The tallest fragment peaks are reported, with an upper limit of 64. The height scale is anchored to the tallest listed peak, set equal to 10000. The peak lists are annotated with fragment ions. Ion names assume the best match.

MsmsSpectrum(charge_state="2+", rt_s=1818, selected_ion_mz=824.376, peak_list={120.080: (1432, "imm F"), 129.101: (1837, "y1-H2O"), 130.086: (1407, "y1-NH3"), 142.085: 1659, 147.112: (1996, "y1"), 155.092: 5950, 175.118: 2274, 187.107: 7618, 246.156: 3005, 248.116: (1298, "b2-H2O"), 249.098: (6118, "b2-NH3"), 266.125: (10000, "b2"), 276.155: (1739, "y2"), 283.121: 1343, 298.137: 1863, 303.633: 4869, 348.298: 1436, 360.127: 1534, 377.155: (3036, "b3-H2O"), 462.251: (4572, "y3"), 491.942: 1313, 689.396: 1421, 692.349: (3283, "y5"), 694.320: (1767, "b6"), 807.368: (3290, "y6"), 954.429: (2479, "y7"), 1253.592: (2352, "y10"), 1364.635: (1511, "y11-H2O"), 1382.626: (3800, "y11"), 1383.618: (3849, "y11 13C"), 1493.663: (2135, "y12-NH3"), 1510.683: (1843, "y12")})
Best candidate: HQEGEIFDTEK[Carboxymethyl]EK (prob. 75%)
Precursor neutral mass: 1646.737 Da

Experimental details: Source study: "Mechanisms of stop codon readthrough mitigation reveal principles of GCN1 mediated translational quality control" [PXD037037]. Organisms in this study: Caenorhabditis elegans and Homo sapiens. Enzyme used for proteolysis: trypsin. Setup: Q Exactive HF, HCD.